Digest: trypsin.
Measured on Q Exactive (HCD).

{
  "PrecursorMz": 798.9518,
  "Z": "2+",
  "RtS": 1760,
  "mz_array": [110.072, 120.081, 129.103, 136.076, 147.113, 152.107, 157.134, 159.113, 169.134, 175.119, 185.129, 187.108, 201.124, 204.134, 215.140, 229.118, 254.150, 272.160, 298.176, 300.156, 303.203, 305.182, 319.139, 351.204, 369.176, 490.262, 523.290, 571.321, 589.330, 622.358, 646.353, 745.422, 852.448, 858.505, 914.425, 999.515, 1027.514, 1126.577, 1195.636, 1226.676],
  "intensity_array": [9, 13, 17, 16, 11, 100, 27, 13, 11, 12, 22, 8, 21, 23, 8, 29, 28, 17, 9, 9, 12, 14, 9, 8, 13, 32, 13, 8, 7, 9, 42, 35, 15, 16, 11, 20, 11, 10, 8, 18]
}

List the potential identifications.
AISVGDK(cr)IVGVGQTGK
Confidence: 90%
Next best: none in contention

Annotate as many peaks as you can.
{"147.113": "y1", "204.134": "y2", "305.182": "y3", "490.262": "y5", "589.330": "y6", "646.353": "y7", "745.422": "y8", "858.505": "y9", "1226.676": "y12", "185.129": "b2", "272.160": "b3", "129.103": "y1-H2O", "187.108": "y2-NH3", "571.321": "y6-H2O", "254.150": "b3-H2O", "157.134": "a2", "201.124": "int(IS)", "369.176": "int(GDK(cr))"}